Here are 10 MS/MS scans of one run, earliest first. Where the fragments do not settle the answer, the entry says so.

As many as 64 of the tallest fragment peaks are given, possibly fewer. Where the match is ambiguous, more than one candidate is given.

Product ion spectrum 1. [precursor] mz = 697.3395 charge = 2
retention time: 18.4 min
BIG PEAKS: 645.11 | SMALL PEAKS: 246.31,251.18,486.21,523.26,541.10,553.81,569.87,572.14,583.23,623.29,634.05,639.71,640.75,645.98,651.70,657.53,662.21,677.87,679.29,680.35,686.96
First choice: no peptide assigned

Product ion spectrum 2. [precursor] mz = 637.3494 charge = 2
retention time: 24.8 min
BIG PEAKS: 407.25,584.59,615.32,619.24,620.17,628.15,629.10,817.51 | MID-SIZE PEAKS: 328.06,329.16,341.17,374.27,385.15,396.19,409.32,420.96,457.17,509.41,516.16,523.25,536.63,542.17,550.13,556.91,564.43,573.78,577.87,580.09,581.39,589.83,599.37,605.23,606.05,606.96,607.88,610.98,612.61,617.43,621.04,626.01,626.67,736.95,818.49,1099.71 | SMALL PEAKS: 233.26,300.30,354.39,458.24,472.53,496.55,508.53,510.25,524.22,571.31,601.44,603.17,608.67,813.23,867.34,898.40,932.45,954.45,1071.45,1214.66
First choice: no peptide assigned

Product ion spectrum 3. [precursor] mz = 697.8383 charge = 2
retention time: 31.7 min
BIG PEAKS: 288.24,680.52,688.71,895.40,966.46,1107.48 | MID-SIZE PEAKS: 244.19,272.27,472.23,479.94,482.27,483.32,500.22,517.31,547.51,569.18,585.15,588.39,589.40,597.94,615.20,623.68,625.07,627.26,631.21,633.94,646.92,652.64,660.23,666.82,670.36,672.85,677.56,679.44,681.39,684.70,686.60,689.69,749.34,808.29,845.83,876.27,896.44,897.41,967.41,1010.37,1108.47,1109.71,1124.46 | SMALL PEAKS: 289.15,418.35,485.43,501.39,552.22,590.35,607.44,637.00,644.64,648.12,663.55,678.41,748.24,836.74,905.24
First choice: GAGDKAFC[+57.0215]AGGDIR
How sure: highly likely, 95%
Could also be: none
Theoretical neutral mass: 1393.6408 Da
Error: +15.2 ppm
Annotation: {"288.24": "y2+", "517.31": "y5+", "588.39": "y6+", "748.24": "y7+", "895.40": "y8+", "966.46": "y9+", "633.94": "y12++", "500.22": "b6+", "1107.48": "b12+", "482.27": "b6-H2O+", "472.23": "a6+", "688.71": "p-H2O++", "501.39": "b6+ 13C", "896.44": "y8+ 13C", "967.41": "y9+ 13C", "1108.47": "b12+ 13C"}

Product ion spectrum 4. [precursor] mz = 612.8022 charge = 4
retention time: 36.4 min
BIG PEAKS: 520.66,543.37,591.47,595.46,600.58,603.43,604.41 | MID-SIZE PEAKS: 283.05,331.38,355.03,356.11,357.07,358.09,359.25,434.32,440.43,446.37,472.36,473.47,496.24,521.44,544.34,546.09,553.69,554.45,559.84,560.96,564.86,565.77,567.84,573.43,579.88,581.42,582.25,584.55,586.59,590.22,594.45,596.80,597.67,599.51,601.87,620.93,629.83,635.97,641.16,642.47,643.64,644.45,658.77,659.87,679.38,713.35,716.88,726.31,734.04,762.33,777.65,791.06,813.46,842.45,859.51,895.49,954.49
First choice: not identified

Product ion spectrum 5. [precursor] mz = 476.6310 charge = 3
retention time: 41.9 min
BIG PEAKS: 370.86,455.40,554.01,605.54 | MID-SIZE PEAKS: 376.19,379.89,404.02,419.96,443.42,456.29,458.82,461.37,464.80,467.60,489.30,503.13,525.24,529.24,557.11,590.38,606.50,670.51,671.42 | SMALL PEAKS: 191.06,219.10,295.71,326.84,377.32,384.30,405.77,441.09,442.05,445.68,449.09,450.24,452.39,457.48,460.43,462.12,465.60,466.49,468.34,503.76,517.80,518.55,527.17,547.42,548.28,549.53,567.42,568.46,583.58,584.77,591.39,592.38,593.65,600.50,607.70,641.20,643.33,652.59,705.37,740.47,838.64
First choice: LTRWLSLVQRR
How sure: more likely than not, 75%
Could also be: other (less likely, 25%)
Annotation: {"379.89": "y6++", "557.11": "b4+", "549.53": "b9++", "441.09": "y3-H2O+", "442.05": "y3-NH3+", "529.24": "y8++ or a4+"}

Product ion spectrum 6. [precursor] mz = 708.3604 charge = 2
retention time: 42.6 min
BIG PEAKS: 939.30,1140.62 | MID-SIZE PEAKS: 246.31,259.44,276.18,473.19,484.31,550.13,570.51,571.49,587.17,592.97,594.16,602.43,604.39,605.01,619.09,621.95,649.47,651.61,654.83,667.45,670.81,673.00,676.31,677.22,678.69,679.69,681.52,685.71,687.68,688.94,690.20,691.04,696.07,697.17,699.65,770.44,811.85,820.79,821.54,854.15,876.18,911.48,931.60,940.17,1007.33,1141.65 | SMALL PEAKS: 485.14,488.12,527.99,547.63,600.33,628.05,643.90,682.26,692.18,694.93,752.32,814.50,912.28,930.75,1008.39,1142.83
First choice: M[+15.9949]QPDQVVEQAVR
How sure: about even, 45%
Could also be: other (about even, 55%)
Annotation: {"473.19": "y4+", "602.43": "y5+", "1140.62": "y10+", "276.18": "b2+", "488.12": "b4+", "814.50": "b7+", "911.48": "y8-NH3+", "699.65": "p-H2O++", "1141.65": "y10+ 13C"}

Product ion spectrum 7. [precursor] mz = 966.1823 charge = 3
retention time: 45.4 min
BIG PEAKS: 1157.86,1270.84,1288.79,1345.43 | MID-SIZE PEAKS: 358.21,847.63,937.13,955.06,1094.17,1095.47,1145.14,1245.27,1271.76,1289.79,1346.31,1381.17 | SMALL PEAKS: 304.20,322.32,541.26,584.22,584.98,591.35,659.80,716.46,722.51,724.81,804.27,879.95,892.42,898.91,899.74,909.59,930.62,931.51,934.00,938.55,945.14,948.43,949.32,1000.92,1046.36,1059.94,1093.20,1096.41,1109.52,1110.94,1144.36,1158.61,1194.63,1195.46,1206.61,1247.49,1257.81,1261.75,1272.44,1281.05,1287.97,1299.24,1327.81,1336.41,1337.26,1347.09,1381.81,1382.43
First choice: HAISTVVPSRPVRLPTASEGEQPEPGNA
How sure: highly likely, 90%
Could also be: none
Theoretical neutral mass: 2895.4839 Da
Error: +14.2 ppm
Annotation: {"358.21": "y4+", "584.22": "y6+", "1095.47": "y21++", "1287.97": "y25++", "322.32": "b3+", "892.42": "b9+", "1093.20": "b21++", "304.20": "b3-H2O+", "591.35": "b6-H2O+", "847.63": "b16-H2O++"}

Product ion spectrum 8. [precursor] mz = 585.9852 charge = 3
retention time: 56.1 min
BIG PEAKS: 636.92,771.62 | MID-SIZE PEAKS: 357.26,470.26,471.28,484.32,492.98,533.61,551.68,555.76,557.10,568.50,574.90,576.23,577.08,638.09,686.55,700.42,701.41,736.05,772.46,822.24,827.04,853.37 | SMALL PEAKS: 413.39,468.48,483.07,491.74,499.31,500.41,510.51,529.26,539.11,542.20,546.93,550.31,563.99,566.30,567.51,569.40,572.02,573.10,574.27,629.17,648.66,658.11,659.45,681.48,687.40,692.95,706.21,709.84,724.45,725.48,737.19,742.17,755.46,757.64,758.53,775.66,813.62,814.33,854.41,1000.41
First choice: no reliable match

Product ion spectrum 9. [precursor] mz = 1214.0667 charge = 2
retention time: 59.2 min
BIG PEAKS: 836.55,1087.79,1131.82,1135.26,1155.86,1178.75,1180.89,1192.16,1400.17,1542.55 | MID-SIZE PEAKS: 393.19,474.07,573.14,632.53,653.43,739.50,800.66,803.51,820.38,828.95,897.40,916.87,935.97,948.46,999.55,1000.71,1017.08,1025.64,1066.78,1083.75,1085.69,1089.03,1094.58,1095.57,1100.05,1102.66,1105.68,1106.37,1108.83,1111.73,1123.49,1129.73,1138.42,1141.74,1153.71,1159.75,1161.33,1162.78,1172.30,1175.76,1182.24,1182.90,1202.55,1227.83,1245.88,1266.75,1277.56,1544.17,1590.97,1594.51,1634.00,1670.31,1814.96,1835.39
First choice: no confident match

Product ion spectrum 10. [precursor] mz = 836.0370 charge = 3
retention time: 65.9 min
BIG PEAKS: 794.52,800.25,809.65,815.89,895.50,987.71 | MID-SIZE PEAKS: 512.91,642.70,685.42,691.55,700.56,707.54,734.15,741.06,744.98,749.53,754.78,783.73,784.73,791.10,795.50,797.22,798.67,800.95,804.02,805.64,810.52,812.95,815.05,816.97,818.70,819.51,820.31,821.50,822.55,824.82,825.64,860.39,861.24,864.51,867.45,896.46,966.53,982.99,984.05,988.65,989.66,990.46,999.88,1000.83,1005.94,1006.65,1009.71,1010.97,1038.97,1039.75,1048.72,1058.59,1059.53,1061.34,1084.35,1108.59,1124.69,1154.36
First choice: none found

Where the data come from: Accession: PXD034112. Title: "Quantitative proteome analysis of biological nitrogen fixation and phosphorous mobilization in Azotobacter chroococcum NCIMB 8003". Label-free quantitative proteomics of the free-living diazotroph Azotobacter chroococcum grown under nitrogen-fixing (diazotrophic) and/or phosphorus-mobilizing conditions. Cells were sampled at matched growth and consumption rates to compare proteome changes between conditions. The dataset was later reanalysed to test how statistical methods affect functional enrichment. Sample conditions: organism: Azotobacter chroococcum; strain: NCIMB 8003; material: cells. Digestion was done with trypsin. The mass spectrometer used was Orbitrap Fusion, with CID as the fragmentation method. MS2 resolution: low (0.5 m/z tolerance).